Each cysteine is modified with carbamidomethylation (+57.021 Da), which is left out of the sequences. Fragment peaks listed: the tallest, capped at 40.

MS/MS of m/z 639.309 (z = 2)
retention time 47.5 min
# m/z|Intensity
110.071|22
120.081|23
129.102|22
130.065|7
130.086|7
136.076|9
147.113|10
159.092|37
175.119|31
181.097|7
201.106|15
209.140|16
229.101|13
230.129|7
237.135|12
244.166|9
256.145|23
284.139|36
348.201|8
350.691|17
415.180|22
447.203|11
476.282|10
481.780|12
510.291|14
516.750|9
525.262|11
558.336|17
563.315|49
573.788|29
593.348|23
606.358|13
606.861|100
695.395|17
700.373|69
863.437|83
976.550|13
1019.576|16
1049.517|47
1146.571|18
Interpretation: MPWYHSSLTR [secure]
Modifications: none; Elemental formula: C58H84N16O15S; Matched intensity: 61%; Bond coverage: 7 of 9; Protein: Tyrosine-protein kinase ZAP-70 (ZAP70, P43403); Location: 161-170; Measured neutral mass: 1276.603 Da; Residues the ladder does not order: S7-T9
Annotated peaks:
ion	m/z
y1 +R	175.119
y4 +SLT	476.282
y5 +S	563.315
y6 +H	700.373
y6++	350.691
y7 +Y	863.437
y8 +W	1049.517
y8++	525.262
y9 +P	1146.571
y9++	573.788
b2 +MP	229.101
b3 +W	415.180
y8-NH3++	516.750
a2	201.106
internal PW-CO	256.145
internal PW	284.139
internal PWY	447.203
immonium H	110.071
immonium Y	136.076
immonium W	159.092

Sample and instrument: Derived from Homo sapiens. The protein sample was treated with trypsin for digestion. How were the ions fragmented? By HCD.